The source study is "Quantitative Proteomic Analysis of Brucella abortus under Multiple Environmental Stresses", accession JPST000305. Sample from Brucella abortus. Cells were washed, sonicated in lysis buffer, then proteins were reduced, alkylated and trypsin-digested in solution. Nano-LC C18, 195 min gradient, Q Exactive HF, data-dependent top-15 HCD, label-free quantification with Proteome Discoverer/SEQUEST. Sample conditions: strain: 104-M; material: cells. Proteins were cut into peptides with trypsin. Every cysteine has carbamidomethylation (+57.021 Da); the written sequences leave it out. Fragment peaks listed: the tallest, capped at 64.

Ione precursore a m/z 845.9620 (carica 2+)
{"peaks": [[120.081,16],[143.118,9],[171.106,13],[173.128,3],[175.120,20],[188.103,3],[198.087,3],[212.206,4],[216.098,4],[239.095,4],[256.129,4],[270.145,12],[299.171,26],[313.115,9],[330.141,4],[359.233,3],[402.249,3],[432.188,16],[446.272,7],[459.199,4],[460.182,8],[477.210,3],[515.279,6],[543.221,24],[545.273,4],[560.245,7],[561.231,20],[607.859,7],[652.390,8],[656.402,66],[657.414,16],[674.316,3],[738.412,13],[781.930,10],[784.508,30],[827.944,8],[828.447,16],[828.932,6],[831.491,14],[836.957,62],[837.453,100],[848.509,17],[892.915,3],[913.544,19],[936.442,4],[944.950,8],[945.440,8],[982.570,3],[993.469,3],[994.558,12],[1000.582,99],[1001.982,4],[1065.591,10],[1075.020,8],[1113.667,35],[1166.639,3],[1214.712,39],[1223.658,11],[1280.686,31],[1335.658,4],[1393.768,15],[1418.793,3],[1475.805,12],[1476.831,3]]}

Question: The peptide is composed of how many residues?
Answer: It contains 16 residues.

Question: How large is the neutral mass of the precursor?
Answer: Taking the proton mass 1.00728 off the m/z and then multiplying by 2 gives 1689.909 Da.

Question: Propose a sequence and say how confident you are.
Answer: QSGGFTISEKPLSAIR, 0.99

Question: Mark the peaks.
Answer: {"175.12": "y1+", "446.27": "y4+", "656.40": "y6+", "784.51": "y7+", "913.54": "y8+", "1000.58": "y9+", "1113.67": "y10+", "1214.71": "y11+", "607.86": "y11++", "1418.79": "y13+", "1475.81": "y14+", "738.41": "y14++", "781.93": "y15++", "216.10": "b2+", "330.14": "b4+", "477.21": "b5+", "982.57": "y9-H2O+", "198.09": "b2-H2O+", "313.12": "b4-NH3+", "459.20": "b5-H2O+", "460.18": "b5-NH3+", "560.25": "b6-H2O+", "561.23": "b6-NH3+", "674.32": "b7-NH3+", "188.10": "a2+", "836.96": "parent-H2O++", "837.45": "parent-NH3++", "120.08": "F immonium"}
Another precursor seems to contribute: AVQIGGTAYGTTQVVVK, charge 2, m/z 846.47; its peaks: b3+ 299.17, y8+ 831.49, y9+ 994.56, y10+ 1065.59, y11+ 1166.64, y12+ 1223.66, y13+ 1280.69, y14+ 1393.77